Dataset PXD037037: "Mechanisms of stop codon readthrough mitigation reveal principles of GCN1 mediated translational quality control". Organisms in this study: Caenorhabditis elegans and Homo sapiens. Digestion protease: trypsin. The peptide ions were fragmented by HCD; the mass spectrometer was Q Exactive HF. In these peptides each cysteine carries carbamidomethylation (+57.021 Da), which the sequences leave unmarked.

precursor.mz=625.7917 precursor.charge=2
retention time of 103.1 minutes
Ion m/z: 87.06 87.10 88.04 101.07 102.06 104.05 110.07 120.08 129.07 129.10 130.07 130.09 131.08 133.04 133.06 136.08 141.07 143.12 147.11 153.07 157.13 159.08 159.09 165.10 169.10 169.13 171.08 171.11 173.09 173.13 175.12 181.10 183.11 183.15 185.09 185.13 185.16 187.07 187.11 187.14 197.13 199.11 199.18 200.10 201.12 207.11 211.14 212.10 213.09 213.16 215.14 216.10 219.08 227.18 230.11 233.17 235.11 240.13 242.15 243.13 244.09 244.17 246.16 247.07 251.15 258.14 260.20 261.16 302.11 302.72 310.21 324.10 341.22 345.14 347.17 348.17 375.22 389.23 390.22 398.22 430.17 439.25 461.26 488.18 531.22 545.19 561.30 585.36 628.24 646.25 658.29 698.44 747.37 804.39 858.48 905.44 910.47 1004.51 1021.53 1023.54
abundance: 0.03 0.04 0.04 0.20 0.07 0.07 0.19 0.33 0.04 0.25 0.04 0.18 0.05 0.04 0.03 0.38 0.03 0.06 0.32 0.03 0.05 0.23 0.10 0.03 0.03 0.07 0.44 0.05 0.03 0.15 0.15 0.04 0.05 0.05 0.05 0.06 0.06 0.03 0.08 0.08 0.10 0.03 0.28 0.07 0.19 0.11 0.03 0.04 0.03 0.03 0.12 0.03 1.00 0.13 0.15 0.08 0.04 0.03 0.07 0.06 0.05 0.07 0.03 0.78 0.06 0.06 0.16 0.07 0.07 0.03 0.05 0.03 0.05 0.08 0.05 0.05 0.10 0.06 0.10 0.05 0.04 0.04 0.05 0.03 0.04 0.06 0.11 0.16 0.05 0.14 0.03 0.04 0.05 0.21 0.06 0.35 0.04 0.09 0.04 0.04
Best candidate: DMVTGGEWDIK (0.99)
Formula: C54H83N13O19S | Mass error: +3.2 ppm | Explained intensity: 40% | Bond coverage: 8 of 10 | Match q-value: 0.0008 | Source protein: Probable glycerol-3-phosphate dehydrogenase, mitochondrial (gpdh-3, P90795) | Organism: Caenorhabditis elegans | Measured neutral mass: 1249.569 Da
Peak labels: 88.04: a1; 102.06: imm(E); 104.05: imm(M); 129.10: y1-H2O; 130.09: y1-NH3; 147.11: y1; 159.09: imm(W); 216.10: int(TGG); 219.08: a2; 240.13: int(VTG-H2O); 244.09: int(GGE); 247.07: b2; 258.14: int(VTG); 260.20: y2; 345.14: int(TGGE); 375.22: y3; 430.17: int(GGEW); 488.18: int(GEWD); 561.30: y4; 747.37: y6; 804.39: y7; 905.44: y8; 1004.51: y9